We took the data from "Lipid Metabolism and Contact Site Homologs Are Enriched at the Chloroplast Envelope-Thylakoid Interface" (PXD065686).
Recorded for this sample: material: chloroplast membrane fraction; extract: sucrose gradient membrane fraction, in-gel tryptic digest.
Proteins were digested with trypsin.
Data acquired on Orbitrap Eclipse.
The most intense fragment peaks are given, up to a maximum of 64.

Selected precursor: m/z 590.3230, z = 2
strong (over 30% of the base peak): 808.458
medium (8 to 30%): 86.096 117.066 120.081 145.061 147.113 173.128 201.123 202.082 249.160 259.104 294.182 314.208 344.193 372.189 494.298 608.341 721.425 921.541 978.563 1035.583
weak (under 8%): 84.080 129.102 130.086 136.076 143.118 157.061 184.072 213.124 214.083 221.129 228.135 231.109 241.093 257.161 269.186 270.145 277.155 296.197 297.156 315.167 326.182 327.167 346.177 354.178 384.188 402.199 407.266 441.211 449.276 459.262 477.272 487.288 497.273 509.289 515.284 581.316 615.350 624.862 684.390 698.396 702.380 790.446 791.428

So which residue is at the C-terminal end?
Lysine, K.

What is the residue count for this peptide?
Residues: 12.

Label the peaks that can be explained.
147.113 [y1+ +K], 294.182 [y2+ +F], 407.266 [y3+ +I], 494.298 [y4+ +S], 608.341 [y5+ +N], 721.425 [y6+ +L], 808.458 [y7+ +S], 921.541 [y8+ +L], 978.563 [y9+ +G], 1035.583 [y10+ +G], 145.061 [b2+ +SG], 202.082 [b3+ +G], 259.104 [b4+ +G], 372.189 [b5+ +L], 129.102 [y1-H2O+], 130.086 [y1-NH3+], 277.155 [y2-NH3+], 477.272 [y4-NH3+], 790.446 [y7-H2O+], 791.428 [y7-NH3+], 509.289 [y10-H2O++], 184.072 [b3-H2O+], 241.093 [b4-H2O+], 354.178 [b5-H2O+], 441.211 [b6-H2O+], 117.066 [a2+], 231.109 [a4+], 344.193 [a5+], 581.316 [parent-H2O++], 173.128 [internal LS-CO], 201.123 [internal LS], 228.135 [internal LN], 296.197 [internal LSL-H2O], 297.156 [internal SLN-H2O], 314.208 [internal LSL], 315.167 [internal SLN], 402.199 [internal SLNS], 84.080 [imm K-NH3], 86.096 [imm L/I], 120.081 [imm F]

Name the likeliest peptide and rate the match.
SGGGLSLNSIFK
Probability correct: 99%
Could also be: none found

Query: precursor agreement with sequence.
The expected m/z is 590.3220, making the error +1.6 ppm.